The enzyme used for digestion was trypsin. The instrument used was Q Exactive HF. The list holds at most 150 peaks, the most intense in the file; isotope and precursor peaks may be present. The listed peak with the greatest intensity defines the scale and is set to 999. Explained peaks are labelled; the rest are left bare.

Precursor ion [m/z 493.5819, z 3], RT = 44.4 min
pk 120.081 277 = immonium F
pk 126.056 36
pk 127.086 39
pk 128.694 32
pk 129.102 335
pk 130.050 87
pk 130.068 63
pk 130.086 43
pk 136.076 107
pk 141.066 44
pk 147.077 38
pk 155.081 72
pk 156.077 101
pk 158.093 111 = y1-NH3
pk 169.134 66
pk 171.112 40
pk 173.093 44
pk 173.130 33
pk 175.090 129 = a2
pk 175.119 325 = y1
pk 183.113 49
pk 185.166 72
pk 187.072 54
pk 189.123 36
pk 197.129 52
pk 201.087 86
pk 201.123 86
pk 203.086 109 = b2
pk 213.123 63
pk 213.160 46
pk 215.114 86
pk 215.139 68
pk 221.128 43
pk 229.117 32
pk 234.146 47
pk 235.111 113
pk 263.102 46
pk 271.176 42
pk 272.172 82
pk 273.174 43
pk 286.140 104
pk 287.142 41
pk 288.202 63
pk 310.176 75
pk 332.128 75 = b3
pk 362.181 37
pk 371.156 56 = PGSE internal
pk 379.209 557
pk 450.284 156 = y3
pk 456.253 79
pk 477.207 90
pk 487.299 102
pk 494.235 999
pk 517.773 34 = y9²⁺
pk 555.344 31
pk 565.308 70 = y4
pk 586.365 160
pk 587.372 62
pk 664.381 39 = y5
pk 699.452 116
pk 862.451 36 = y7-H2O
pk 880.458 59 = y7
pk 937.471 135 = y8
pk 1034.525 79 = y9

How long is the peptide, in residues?
13 residues in total.

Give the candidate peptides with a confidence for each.
  MAELPGSEVDFKR: very strong, 99%